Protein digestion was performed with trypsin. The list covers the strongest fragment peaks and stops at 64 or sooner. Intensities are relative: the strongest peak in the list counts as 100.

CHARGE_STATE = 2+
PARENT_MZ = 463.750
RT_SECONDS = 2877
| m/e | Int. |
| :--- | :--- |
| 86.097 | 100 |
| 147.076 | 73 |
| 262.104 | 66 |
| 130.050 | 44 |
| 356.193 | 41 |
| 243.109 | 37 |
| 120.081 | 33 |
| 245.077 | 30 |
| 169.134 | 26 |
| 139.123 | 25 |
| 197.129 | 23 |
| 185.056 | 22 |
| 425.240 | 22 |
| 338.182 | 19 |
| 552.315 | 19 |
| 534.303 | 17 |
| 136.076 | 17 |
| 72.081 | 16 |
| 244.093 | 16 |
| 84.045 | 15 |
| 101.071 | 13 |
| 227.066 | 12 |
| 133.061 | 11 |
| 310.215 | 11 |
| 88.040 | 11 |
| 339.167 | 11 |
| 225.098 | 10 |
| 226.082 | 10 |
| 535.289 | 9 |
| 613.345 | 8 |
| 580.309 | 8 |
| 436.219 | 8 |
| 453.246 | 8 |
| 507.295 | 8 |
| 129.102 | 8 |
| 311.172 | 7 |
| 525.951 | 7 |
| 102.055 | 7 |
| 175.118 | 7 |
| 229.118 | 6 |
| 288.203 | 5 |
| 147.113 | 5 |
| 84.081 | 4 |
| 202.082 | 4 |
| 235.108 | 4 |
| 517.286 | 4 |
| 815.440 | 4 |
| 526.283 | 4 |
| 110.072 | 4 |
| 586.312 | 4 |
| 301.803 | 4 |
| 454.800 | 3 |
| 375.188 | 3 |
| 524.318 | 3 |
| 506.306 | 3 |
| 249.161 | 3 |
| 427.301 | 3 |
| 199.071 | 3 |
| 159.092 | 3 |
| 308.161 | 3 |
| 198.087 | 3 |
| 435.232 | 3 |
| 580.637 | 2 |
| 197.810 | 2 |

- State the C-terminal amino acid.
  The residue is glutamine (Q).

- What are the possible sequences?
  QNLPVIDQ (very high)

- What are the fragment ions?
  {"immonium L/I": 86.097, "y1": 147.076, "y2": 262.104, "y1-17": 130.050, "b3": 356.193, "b2": 243.109, "y2-17": 245.077, "internal-PV-28": 169.134, "internal-PV": 197.129, "internal-PVID": 425.240, "b3-18": 338.182, "b5": 552.315, "b5-18": 534.303, "immonium V": 72.081, "y2-18": 244.093, "immonium Q-17": 84.045, "a1": 101.071, "internal-LPV": 310.215, "immonium D": 88.040, "b3-17": 339.167, "b2-18": 225.098, "b2-17": 226.082, "b5-17": 535.289, "b4-17": 436.219, "b4": 453.246, "internal-ID": 229.118, "y3": 375.188, "a5": 524.318, "b4-18": 435.232}